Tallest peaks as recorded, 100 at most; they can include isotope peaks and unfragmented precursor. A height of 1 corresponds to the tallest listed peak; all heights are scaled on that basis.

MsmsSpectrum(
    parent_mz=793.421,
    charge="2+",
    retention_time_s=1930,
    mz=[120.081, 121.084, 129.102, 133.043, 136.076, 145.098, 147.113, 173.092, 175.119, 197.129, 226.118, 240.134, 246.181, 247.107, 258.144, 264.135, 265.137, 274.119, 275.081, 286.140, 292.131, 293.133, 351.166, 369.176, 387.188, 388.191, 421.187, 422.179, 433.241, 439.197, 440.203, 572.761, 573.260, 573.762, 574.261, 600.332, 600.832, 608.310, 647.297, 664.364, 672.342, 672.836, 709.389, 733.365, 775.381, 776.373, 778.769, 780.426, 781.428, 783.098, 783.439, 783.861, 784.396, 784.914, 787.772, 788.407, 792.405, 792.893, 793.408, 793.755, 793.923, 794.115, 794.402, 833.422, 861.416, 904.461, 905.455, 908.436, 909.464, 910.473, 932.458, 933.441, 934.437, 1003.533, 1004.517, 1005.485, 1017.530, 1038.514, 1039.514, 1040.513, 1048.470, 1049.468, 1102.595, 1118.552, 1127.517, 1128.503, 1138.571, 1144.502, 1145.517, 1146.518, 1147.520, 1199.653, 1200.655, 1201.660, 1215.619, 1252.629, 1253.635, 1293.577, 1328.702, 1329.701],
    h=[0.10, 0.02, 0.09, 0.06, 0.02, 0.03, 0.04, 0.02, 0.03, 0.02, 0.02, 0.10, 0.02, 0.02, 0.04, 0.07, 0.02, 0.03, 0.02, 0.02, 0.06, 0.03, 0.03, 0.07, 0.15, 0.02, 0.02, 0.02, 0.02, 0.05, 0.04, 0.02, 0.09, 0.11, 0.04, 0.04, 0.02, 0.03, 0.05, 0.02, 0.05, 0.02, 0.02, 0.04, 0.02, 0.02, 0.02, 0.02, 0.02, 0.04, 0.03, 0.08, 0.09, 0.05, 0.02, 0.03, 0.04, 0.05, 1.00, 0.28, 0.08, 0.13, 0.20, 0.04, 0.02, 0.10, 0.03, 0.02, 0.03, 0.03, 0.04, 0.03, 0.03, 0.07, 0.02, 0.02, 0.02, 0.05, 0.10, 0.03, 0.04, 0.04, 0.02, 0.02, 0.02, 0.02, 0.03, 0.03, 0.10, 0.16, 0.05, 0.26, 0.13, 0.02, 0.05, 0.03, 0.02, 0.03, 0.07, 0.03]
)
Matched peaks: 147.113 is y1 +K | 246.181 is y2 +V | 833.422 is y7 | 904.461 is y8 +A | 1003.533 is y9 +V | 1102.595 is y10 +V | 1199.653 is y11 +P | 600.332 is y11++ | 1328.702 is y12 +E | 258.144 is b2 +EK | 387.188 is b3 +E | 129.102 is y1-H2O | 240.134 is b2-H2O | 369.176 is b3-H2O | 664.364 is b6-H2O | 784.914 is precursor-NH3++ | 388.191 is b3 M+1 | 600.832 is y11++ M+1 | 1200.655 is y11 M+1 | 1201.660 is y11 M+2 | 1329.701 is y12 M+1
Suggested sequence: EKEPVVAETVEEVK (firm)
Mods: none
Elemental formula: C69H116N16O26
Explained intensity: 23%
Cleavages seen: 8 of 13
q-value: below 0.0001
Protein: Large ribosomal subunit protein mL50 (Mrpl50, Q8VDT9)
Observed mass: 1584.827 Da
Order taken from the database: E1-K2, E8-E12

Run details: The sample was taken from Mus musculus. The digestion used trypsin. The peptide ions were fragmented by HCD; the mass spectrometer was Orbitrap Exploris 480.